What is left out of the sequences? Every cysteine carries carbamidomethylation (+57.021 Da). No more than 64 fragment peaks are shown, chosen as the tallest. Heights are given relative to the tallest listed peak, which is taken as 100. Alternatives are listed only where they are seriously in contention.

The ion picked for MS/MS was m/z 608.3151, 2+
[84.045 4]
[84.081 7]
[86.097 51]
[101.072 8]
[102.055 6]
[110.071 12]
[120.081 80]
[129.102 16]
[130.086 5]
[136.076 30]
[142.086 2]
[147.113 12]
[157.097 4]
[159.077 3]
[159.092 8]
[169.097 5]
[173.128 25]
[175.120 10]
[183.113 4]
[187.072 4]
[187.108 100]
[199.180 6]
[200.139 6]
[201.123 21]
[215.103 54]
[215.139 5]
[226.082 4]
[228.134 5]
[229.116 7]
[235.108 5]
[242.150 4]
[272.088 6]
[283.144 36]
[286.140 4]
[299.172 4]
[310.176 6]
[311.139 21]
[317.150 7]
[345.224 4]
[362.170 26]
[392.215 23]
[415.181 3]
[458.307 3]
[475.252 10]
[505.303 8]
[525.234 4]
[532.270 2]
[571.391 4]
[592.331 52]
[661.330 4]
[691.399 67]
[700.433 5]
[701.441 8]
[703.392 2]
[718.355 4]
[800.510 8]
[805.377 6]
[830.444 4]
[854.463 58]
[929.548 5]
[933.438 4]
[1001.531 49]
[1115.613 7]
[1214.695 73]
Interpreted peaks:
- y1, 147.113
- y4, 392.215
- y5, 505.303
- y6, 592.331
- y7, 691.399
- y8, 854.463
- y9, 1001.531
- b2, 215.103
- b3, 362.170
- b4, 525.234
- y1-H2O, 129.102
- y1-NH3, 130.086
- a2, 187.108
- int GT, 159.077
- int SL-CO, 173.128
- int SL-H2O, 183.113
- int SL, 201.123
- int FY-CO, 283.144
- int FY, 311.139
- K-NH3 immonium, 84.081
- L/I immonium, 86.097
- F immonium, 120.081
- Y immonium, 136.076
Peptide call: DVFYVSLSGTK 99%
Chemical formula: C56H86N12O18
Calculated monoisotopic mass: 1214.6183 Da
Explained intensity: 72%
Backbone bonds with an ion: 7 of 10
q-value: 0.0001
Measured neutral mass: 1214.616 Da
Residues whose order the peaks leave open: D1-V2, S8-T10

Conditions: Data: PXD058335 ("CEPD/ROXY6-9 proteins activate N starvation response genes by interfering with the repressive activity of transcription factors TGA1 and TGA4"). The sample was taken from Arabidopsis thaliana. The enzyme used for digestion was trypsin. Spectra were acquired on Q Exactive HF. Processing: isotope clusters collapsed and converted to charge 1; other peaks left as measured.